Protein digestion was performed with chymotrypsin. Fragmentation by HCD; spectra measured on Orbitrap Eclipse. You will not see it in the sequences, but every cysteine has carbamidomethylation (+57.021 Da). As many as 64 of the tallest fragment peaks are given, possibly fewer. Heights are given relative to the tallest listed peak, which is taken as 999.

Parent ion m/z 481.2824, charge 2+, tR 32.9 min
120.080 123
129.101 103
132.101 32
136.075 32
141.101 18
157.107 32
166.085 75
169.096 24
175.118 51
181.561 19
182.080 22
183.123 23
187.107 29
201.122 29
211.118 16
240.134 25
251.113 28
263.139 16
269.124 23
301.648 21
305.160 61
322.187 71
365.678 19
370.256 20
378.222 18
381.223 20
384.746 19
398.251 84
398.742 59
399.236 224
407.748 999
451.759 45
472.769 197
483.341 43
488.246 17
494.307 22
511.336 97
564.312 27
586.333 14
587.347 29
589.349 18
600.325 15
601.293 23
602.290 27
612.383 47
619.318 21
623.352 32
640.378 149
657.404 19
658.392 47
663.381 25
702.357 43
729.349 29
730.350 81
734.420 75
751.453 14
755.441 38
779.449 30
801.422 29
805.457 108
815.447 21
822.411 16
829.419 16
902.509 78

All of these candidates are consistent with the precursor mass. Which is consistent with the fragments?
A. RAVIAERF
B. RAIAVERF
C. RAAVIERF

C, i.e. RAAVIERF. Count the b and y ions that match: 7 for A, 7 for B and 10 for C.

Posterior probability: 0.99
Fragment matches: immonium F 120.080; y1 166.085; b2-NH3 211.118; y2-NH3 305.160; y2 322.187; a4 370.256; b4-NH3 381.223; b4 398.251; b7^2 398.742; internal IER 399.236; parent-NH3^2 472.769; a5 483.341; b5-NH3 494.307; b5 511.336; y4 564.312; a6 612.383; b6-NH3 623.352; b6 640.378; y5 663.381; y6 734.420; b7-NH3 779.449; y7 805.457